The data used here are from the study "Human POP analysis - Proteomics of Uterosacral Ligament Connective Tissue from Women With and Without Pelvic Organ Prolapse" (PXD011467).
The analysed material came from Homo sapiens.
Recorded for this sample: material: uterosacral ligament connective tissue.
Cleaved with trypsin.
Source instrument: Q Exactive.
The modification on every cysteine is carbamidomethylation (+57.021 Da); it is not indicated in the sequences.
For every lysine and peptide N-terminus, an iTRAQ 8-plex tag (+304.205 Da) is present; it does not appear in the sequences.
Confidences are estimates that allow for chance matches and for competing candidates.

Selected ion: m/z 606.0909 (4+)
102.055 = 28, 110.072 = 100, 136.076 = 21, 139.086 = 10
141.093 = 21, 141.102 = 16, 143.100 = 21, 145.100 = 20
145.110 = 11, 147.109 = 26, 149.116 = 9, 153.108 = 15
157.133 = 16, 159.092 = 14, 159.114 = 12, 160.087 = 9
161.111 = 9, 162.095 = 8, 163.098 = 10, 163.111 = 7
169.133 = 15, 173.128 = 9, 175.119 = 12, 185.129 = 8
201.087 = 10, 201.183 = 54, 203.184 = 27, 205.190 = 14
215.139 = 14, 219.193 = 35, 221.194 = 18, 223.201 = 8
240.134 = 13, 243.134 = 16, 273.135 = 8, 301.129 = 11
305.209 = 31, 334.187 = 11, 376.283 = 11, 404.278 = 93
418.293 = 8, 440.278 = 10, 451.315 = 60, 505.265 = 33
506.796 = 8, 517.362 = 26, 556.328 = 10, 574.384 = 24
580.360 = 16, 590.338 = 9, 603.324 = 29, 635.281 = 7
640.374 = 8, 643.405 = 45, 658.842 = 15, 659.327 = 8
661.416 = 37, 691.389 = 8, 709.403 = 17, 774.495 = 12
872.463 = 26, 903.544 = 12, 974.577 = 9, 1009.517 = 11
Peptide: VLGSLEALEPVHYEEK 0.99
Monoisotopic mass: 2420.3412 Da | Bond coverage: 13 of 15 | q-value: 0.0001 | Protein: Amine oxidase [flavin-containing] B (MAOB, P27338) | Protein's organism: Homo sapiens | Order taken from the database: L8-E9, P10-V11
Fragment annotation:
102.06	immonium E
110.07	immonium H
136.08	immonium Y
157.13	internal AL-CO
185.13	internal AL
201.09	internal EA
215.14	internal LE-CO
243.13	internal LE
273.14	internal HY-CO
301.13	internal HY
305.21	intact tag
334.19	internal PVH
376.28	a1
404.28	b1
451.32	y1
505.27	y5^2+
517.36	b2
574.38	b3
580.36	y2
603.32	y7^2+
643.41	b4-H2O
658.84	y8-H2O^2+
659.33	y8-NH3^2+
661.42	b4
691.39	y3-H2O
709.40	y3
774.50	b5
872.46	y4
903.54	b6
974.58	b7
1009.52	y5